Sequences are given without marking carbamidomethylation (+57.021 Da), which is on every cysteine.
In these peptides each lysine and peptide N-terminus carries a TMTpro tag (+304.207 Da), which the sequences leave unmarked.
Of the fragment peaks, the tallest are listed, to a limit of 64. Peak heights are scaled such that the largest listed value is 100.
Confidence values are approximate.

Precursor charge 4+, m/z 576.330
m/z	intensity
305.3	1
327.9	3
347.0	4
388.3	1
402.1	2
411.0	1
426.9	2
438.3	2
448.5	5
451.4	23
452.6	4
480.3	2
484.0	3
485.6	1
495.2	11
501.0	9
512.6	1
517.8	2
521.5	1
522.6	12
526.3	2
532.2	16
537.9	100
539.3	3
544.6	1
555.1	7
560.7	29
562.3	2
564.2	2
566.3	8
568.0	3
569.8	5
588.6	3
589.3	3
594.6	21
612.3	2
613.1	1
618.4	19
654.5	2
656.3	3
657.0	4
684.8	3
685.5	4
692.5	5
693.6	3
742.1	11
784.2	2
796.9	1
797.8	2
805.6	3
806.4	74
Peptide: IVHIQAGQCGNQIGAK
Chance of being right: 0.50
Also possible: IVHLQAGQCGNQIGAK (prob. 0.50)
Mass alone cannot separate the I and L versions.
Measured neutral mass: 2301.291 Da
Fragment annotation for the first candidate: 806.4 (b12++), 451.4 (y1), 522.6 (y2), 742.1 (b11++), 692.5 (y4), 448.5 (b5++), 452.6 (y1 isotope), 327.9 (b3++), 484.0 (b6++), 693.6 (y4 isotope)

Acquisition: Sample organism: Mus musculus. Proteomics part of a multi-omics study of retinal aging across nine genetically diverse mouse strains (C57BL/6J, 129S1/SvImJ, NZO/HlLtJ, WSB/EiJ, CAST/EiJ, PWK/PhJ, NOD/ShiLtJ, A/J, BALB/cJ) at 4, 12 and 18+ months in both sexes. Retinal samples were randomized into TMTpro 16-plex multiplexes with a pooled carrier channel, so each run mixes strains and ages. Sample conditions: material: retina; mixed conditions: nine mouse strains at 4, 12 and 18 months, both sexes, plus pooled carrier channel. Digestion of the proteins employed trypsin. Recorded with CID fragmentation (instrument: Orbitrap Eclipse). The fragment scans are low resolution (about ±0.5 m/z).